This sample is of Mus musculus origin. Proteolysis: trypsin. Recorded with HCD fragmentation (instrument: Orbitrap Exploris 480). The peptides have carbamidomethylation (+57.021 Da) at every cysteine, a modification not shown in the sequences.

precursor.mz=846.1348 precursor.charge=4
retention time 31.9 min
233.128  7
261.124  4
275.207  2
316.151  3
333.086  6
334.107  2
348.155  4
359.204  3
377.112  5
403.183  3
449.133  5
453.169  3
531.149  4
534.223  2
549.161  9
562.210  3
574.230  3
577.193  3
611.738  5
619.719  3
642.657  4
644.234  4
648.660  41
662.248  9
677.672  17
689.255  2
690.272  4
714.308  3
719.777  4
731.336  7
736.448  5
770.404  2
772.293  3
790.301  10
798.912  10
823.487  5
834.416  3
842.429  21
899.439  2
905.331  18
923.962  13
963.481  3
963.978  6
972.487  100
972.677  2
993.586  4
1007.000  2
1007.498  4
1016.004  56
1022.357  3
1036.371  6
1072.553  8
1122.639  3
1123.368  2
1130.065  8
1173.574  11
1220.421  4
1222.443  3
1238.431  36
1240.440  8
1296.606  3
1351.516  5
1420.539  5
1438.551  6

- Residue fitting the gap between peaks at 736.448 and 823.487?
  Gap of 87.039 observed, consistent with residue mass 87.032 for serine (S).

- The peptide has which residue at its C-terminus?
  K, that is, lysine.

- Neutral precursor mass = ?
  3380.510 Da; that is (m/z − 1.00728) times 4.

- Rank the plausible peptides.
  SECGDLQDMSDISPYSGSAMQEGLSPNHLKK, very high, 99%

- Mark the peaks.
  233.13 internal PY-CO; 261.12 internal PY; 275.21 y2; 316.15 internal SDI; 333.09 internal CGD; 334.11 internal DMS; 348.16 internal SPY; 377.11 b3; 403.18 internal SDIS; 449.13 internal DMSD; 531.15 b5-H2O; 549.16 b5; 644.23 b6-H2O; 648.66 y18^3; 662.25 b6; 677.67 y19^3; 736.45 y6; 770.40 y14^2; 772.29 b7-H2O; 790.30 b7; 798.91 y15^2; 823.49 y7; 842.43 y16^2; 905.33 b8; 923.96 y17^2; 963.48 y18-H2O^2; 963.98 y18-NH3^2; 972.49 y18^2; 993.59 y9; 1007.00 y19-H2O^2; 1007.50 y19-NH3^2; 1016.00 y19^2; 1036.37 b9; 1072.55 y20^2; 1130.07 y21^2; 1173.57 y22^2; 1220.42 b11-H2O; 1238.43 b11; 1296.61 y24^2; 1351.52 b12; 1420.54 b13-H2O; 1438.55 b13